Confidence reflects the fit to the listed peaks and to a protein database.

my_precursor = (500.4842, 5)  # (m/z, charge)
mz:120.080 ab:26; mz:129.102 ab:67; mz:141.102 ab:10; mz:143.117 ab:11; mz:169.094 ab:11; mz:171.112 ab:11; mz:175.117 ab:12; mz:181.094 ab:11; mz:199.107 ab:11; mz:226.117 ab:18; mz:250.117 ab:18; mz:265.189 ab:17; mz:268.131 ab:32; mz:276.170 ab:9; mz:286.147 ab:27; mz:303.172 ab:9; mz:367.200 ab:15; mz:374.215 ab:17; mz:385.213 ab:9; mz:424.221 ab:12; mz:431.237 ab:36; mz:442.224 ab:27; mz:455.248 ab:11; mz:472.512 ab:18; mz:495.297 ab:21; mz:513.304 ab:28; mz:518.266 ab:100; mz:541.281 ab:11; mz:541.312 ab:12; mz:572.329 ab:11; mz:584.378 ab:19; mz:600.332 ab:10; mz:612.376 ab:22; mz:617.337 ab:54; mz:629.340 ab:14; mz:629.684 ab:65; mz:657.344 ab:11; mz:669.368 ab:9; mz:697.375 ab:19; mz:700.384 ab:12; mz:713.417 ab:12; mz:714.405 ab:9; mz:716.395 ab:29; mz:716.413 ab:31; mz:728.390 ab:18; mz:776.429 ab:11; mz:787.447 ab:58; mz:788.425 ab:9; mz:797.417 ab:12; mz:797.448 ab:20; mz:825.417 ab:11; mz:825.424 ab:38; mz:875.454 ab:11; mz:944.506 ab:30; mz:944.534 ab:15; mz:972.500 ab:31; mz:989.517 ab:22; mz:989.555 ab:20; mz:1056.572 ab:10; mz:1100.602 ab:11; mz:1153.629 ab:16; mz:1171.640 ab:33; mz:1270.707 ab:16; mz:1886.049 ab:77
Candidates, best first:
- VKPTSVPAFRPGAQFKAVVSGAQR (90%)
Modified residues: none
Molecular formula: C113H184N34O30
Calculated mass: 2497.3918 Da
Mass error: -2.9 ppm
Matched intensity: 41%
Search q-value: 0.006
Taxon: Mycobacterium tuberculosis
Measured neutral mass: 2497.385 Da
Fragment assignments: 175.117: y_1; 303.172: y_2; 374.215: y_3; 431.237: y_4; 518.266: y_5; 617.337: y_6; 716.413: y_7; 787.447: y_8; 629.684: y_18+++; 513.304: b_5; 612.376: b_6; 286.147: y_2-NH3; 385.213: y_8-H2O++; 495.297: b_5-H2O; 1153.629: b_23-H2O++; 584.378: a_6; 226.117: internal PGA; 629.340: internal PGAQFK; 120.080: immonium F

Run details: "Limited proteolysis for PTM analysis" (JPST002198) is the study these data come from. Protease: trypsin. Instrument: TripleTOF 5600.